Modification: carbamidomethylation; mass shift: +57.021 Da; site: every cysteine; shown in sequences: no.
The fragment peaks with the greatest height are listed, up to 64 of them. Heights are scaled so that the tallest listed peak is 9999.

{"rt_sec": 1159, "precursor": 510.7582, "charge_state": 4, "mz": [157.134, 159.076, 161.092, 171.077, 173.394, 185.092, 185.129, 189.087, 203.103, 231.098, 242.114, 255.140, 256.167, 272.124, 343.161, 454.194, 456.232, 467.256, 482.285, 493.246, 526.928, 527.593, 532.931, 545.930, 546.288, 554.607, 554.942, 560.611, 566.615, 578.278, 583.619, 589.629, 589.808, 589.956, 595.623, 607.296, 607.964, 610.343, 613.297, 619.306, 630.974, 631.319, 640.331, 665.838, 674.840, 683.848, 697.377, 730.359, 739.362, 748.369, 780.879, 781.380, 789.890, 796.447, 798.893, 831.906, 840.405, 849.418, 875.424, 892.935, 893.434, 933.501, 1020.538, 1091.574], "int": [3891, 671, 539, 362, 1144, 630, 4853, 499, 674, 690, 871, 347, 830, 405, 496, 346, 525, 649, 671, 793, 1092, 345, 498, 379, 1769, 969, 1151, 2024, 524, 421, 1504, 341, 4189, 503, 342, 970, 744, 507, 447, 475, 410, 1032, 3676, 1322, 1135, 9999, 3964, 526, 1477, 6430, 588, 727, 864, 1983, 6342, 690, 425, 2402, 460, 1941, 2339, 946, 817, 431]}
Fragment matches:
482.29 → y4
610.34 → y5
697.38 → y6
796.45 → y7
933.50 → y8
467.26 → y8^2+
1020.54 → y9
1091.57 → y10
546.29 → y10^2+
589.81 → y11^2+
640.33 → y12^2+
683.85 → y13^2+
456.23 → y13^3+
748.37 → y14^2+
798.89 → y15^2+
532.93 → y15^3+
849.42 → y16^2+
566.62 → y16^3+
892.94 → y17^2+
595.62 → y17^3+
619.31 → y18^3+
185.13 → b2
256.17 → b3
674.84 → y13-H2O^2+
739.36 → y14-H2O^2+
789.89 → y15-H2O^2+
840.41 → y16-H2O^2+
157.13 → a2
159.08 → internal AS
161.09 → internal ST-CO
171.08 → internal ST-H2O
185.09 → internal TT-H2O
189.09 → internal ST
203.10 → internal TT
231.10 → internal TE
893.43 → y17^2+ isotope
Best candidate: LAASTTESTSASHVSQGHLR (secure)
Calculated mass: 2039.0032 Da
Precursor mass error: +0.2 ppm
Share of listed intensity explained: 77%
Bonds covered: 15 of 19
Protein: Cobyric acid synthase (cobQ2, A0A0D8FTU4)
Position in protein: 248-267
Residues whose order the peaks leave open: L1-A2, G17-R20

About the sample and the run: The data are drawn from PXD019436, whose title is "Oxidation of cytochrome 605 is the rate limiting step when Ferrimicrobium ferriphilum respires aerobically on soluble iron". This sample is of Ferrimicrobium acidiphilum DSM 19497 origin. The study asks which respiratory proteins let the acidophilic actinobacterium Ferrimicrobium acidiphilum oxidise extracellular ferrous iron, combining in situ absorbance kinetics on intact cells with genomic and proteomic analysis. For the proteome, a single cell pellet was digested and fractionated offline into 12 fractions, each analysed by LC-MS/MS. Sample details: run type: fraction series; strain: DSM 19497; material: cells; fraction: basic reverse phase fraction 06. The protease used was trypsin. Run on Orbitrap Fusion, fragmented with HCD.